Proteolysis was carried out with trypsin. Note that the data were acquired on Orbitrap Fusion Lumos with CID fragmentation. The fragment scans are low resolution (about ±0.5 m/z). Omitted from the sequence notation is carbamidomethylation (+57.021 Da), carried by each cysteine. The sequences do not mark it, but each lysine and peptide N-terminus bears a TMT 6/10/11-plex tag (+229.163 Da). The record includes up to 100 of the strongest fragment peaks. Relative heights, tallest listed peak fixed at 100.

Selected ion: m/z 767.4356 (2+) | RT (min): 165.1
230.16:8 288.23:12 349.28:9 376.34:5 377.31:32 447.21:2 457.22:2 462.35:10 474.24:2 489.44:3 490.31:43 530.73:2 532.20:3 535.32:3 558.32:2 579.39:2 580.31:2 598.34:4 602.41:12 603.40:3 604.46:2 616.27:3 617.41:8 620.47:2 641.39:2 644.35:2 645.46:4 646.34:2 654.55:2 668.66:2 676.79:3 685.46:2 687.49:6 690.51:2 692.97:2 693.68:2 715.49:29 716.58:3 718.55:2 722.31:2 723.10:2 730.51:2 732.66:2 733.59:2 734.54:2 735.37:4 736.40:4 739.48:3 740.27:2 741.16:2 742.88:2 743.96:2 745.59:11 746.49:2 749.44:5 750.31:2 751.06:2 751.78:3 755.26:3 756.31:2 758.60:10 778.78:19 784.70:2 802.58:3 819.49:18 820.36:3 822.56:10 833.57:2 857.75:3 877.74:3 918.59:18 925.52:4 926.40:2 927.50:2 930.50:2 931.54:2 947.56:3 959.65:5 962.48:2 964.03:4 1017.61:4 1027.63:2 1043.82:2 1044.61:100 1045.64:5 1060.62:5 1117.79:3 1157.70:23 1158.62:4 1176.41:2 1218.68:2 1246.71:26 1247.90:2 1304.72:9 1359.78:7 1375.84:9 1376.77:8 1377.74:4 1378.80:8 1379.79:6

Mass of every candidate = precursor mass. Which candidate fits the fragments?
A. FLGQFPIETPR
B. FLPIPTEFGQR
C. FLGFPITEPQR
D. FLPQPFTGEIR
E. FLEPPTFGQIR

D: FLPQPFTGEIR. b and y ion matches: 7 for A, 9 for B, 6 for C, 16 for D and 10 for E.

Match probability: 99%
Peaks accounted for: y2+ = 288.23, y7+ = 819.49, y8+ = 947.56, y9+ = 1044.61, y10+ = 1157.70, b1+ = 377.31, b2+ = 490.31, b4+ = 715.49, b6+ = 959.65, b7+ = 1060.62, b8+ = 1117.79, b9+ = 1246.71, b10+ = 1359.78, y9-NH3+ = 1027.63, a1+ = 349.28, a2+ = 462.35, a4+ = 687.49, parent-H2O++ = 758.60, b4+ isotope = 716.58, y7+ isotope = 820.36, y9+ isotope = 1045.64, y10+ isotope = 1158.62, b9+ isotope = 1247.90